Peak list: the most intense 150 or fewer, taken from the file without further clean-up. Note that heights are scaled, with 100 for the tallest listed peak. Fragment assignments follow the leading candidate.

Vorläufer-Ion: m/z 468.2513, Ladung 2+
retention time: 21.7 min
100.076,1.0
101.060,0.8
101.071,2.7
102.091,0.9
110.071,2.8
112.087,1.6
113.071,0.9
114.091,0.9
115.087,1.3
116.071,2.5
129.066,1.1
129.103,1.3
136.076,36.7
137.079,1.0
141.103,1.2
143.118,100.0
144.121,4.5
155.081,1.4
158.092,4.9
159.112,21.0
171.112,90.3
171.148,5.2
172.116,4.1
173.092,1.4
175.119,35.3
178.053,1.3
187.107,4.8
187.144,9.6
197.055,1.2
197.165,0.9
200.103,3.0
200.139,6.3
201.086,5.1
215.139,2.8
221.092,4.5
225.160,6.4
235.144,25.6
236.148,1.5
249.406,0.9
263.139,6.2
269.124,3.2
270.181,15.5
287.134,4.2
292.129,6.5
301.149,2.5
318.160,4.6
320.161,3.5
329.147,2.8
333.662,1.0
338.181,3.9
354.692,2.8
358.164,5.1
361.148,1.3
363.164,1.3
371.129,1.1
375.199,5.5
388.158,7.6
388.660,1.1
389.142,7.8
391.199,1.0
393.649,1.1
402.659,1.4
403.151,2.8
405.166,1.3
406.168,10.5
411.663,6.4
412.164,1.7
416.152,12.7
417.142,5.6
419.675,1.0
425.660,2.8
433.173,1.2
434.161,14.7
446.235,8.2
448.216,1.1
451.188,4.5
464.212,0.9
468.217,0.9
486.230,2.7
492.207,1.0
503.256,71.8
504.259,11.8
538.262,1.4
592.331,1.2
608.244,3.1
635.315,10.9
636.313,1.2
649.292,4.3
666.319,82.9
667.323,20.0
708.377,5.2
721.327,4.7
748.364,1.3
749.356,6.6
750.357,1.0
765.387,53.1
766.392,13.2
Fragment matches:
175.12 y1 +R
375.20 y3 +AE
446.24 y4 +A
503.26 y5 +G
666.32 y6 +Y
333.66 y6^2
765.39 y7 +V
171.11 b2 +AV
270.18 b3 +V
158.09 y1-NH3
287.13 y2-NH3
486.23 y5-NH3
649.29 y6-NH3
748.36 y7-NH3
143.12 a2
101.07 int. GA-CO
129.07 int. GA
173.09 int. AE-CO
200.10 int. GAA
201.09 int. AE
221.09 int. YG
235.14 int. VY-CO
263.14 int. VY
292.13 int. YGA
320.16 int. VYG
329.15 int. GAAE
363.16 int. YGAA
391.20 int. VYGA
112.09 R-NH3 immonium
136.08 Y immonium
137.08 Y immonium M+1
144.12 a2 M+1
172.12 b2 M+1
236.15 int. VY-CO M+1
504.26 y5 M+1
667.32 y6 M+1
766.39 y7 M+1
Peptide: AVVYGAAER (prob. 99%)
PTMs: none
Formula: C41H66N12O13
Backbone bonds with an ion: 6 of 8
Observed mass: 934.488 Da
Residues the ladder does not order: A1-V2, A7-E8

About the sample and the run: FLAG immunoprecipitation from cell lysates; reduction with TCEP, alkylation with iodoacetamide, trypsin digestion 16 h at 37 °C, C18 cleanup; LC-MS/MS on Orbitrap, Proteome Discoverer results. The sample: organism: Mycobacterium smegmatis; material: cell lysate immunoprecipitate; treatment: anti-FLAG pull-down; time: 12 h growth. Digested with trypsin. Instrument used: orbitrap. Fragmentation used: HCD.